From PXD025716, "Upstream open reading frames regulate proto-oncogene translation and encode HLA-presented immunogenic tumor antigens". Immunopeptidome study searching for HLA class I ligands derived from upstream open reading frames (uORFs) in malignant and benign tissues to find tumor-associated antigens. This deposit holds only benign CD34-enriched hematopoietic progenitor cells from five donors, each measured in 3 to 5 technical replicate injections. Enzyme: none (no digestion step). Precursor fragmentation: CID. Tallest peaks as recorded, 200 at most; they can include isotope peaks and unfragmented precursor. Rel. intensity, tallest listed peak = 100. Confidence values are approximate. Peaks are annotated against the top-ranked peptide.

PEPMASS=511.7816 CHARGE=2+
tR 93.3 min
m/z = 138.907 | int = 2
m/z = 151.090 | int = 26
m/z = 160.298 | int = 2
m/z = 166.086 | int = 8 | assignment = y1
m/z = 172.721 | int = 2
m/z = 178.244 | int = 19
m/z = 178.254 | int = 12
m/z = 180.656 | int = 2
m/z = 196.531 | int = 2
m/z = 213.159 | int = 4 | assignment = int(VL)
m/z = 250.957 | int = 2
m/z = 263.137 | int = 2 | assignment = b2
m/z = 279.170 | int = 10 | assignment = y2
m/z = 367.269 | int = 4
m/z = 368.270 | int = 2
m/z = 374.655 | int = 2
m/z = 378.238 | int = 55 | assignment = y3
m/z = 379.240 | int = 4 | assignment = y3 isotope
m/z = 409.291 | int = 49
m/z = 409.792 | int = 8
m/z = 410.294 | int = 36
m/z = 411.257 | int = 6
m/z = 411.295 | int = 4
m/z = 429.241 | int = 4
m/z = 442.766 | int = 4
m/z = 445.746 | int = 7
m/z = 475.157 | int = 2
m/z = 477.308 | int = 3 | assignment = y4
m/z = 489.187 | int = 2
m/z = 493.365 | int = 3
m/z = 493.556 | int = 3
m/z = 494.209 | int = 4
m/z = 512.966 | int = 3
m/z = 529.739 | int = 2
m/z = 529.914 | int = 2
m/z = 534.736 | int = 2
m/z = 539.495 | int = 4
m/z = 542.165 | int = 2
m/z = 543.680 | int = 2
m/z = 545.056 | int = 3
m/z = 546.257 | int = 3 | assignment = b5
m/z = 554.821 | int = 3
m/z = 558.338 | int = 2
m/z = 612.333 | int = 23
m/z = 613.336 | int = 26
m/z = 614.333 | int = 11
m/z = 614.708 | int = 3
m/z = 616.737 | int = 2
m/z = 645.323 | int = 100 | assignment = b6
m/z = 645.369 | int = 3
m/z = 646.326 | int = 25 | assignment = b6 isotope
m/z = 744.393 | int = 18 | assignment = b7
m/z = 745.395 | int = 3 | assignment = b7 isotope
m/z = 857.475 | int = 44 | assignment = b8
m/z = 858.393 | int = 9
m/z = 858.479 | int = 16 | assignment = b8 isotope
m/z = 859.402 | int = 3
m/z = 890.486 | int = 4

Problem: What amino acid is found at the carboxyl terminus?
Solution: F = phenylalanine.

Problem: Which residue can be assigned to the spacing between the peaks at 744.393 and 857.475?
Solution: The gap comes to 113.082. The residue that fits is leucine or isoleucine (L/I), residue mass 113.084.

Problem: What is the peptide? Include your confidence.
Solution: VYPADVVLF - near certain, 99%